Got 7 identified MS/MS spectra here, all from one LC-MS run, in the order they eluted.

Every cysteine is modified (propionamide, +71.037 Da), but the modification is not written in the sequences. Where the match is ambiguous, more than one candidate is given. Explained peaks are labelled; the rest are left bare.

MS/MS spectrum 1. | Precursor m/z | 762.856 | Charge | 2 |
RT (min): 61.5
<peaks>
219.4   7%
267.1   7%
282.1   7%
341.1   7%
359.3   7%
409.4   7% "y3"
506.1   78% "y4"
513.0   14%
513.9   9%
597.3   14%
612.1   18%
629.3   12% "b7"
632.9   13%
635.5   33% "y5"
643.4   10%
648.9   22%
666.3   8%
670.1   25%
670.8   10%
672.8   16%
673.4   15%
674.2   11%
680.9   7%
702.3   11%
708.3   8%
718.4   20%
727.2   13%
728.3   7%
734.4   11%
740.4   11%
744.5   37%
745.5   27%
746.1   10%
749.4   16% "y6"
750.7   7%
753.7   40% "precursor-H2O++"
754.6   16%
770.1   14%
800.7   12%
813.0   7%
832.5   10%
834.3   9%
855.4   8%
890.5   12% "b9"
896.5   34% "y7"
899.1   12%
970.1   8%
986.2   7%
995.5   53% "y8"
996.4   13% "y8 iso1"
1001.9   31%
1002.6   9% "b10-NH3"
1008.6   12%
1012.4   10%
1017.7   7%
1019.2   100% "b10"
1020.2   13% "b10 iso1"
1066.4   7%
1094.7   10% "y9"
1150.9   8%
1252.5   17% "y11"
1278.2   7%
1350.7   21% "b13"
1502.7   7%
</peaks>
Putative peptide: NASSAVVM[+15.9949]NEPSFR, 99%

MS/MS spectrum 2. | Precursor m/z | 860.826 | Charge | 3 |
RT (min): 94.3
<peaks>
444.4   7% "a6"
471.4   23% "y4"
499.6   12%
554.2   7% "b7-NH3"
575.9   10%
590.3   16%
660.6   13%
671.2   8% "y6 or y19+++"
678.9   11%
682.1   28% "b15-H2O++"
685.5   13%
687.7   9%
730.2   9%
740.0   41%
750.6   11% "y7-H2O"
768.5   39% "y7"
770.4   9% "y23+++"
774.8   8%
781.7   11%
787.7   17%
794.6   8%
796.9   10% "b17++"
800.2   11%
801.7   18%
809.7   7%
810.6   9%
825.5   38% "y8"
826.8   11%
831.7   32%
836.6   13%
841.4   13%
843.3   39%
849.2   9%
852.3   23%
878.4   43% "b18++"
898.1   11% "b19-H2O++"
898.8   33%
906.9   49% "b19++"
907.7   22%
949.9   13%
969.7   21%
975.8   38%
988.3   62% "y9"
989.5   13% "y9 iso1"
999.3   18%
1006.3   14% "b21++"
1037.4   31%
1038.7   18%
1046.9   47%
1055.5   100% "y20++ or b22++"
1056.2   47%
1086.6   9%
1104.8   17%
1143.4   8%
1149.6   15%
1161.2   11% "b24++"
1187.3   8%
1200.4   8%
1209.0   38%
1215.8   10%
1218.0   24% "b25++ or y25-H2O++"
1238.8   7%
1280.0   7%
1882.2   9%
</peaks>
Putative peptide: QSGAAGVVIKGQGVQVIYGPTVPNIK, 90%

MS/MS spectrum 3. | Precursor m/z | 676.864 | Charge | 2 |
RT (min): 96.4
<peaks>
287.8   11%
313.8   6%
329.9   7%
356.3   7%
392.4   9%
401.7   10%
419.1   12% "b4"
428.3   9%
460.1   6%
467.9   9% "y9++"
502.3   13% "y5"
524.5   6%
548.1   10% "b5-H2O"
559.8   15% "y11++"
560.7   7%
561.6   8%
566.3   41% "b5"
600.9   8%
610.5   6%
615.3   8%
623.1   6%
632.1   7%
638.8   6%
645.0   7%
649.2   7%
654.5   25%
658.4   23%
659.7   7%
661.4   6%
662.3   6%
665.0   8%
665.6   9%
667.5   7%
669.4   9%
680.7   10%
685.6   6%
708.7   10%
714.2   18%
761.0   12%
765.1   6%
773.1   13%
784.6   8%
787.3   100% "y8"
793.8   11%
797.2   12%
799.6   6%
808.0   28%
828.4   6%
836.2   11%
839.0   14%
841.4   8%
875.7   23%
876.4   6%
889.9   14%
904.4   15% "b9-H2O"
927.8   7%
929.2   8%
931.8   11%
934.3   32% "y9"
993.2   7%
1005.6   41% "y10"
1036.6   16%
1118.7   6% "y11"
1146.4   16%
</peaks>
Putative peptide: SFIAFPSTAINGK, 90%

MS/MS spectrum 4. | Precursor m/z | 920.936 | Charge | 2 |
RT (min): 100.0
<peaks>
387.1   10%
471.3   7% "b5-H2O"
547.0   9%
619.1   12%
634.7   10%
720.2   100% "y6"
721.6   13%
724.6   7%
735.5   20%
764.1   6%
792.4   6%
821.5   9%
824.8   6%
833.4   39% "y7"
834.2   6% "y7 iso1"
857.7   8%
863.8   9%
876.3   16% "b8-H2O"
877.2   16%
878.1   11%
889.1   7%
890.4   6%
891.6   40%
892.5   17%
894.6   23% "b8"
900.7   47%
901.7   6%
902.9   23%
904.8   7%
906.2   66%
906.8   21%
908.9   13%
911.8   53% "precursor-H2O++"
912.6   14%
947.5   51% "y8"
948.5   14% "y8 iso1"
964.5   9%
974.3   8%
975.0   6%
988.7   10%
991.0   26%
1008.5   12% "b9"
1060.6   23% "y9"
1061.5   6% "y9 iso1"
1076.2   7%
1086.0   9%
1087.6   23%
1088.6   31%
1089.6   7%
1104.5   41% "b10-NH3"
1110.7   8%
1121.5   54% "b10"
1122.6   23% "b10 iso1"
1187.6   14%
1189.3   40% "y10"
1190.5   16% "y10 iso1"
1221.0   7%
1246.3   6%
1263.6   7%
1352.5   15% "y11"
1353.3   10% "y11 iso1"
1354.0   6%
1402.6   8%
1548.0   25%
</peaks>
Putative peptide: TGNSEYELNLPEEAFK, 90%

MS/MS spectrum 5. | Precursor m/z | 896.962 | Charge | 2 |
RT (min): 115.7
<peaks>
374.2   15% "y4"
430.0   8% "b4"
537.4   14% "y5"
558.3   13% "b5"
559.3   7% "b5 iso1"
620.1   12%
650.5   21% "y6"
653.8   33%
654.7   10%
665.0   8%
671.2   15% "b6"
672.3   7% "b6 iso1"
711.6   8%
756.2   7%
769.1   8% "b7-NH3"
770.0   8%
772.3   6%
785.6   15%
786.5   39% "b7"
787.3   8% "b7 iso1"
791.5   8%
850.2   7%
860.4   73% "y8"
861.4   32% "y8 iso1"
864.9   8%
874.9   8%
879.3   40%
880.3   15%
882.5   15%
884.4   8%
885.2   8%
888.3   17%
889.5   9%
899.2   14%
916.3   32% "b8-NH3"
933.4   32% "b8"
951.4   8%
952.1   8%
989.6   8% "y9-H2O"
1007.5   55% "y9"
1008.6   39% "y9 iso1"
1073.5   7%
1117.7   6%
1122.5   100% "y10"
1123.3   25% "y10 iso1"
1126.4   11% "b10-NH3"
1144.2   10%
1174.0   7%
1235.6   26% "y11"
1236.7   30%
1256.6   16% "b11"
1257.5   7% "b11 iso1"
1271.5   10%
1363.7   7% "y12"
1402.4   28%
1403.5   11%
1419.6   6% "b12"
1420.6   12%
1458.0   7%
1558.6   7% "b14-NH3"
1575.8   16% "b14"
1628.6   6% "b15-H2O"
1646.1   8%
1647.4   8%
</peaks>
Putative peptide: ANDEQLDFPILYGVAK, 99%

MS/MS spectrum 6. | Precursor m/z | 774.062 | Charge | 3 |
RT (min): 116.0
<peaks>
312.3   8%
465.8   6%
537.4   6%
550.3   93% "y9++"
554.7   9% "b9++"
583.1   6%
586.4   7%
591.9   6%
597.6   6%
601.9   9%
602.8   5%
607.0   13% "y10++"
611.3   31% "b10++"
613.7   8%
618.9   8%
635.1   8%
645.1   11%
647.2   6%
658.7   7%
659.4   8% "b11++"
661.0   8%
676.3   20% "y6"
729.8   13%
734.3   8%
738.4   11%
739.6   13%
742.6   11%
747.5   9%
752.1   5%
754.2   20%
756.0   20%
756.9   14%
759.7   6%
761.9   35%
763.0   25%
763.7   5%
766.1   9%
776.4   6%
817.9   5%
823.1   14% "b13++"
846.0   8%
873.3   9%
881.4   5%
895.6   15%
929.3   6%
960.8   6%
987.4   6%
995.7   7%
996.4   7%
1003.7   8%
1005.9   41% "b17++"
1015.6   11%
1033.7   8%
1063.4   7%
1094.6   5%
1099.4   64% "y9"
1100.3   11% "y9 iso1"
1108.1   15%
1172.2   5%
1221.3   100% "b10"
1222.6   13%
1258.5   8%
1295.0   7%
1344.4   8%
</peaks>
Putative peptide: AMQFIEKEMIPYYPLGVYK, 90%

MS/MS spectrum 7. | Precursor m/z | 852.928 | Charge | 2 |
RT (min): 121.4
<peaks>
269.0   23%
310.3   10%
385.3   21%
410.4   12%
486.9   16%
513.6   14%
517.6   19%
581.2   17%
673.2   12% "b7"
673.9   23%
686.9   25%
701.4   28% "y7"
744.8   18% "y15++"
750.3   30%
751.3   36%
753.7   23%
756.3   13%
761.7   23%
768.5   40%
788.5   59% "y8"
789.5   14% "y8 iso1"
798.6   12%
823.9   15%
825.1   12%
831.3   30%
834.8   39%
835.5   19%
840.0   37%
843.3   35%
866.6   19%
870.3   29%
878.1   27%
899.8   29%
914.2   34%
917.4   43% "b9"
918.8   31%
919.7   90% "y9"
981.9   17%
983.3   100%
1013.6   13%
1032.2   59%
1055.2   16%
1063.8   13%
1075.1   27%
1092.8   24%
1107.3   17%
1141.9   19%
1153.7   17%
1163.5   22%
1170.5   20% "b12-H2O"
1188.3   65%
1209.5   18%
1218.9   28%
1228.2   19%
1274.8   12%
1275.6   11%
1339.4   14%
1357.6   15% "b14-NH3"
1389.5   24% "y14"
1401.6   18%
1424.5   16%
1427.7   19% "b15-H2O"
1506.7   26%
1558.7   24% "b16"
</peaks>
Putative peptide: DTVNGDALMSALGEALK, 99%

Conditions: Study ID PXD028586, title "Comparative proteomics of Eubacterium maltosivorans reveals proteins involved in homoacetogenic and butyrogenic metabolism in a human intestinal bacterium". Source species: Eubacterium maltosivorans. Sample details: material: cells; time: late exponential phase. Enzyme: trypsin. Instrument: LTQ Orbitrap, CID. The fragment scans are low resolution (about ±0.5 m/z).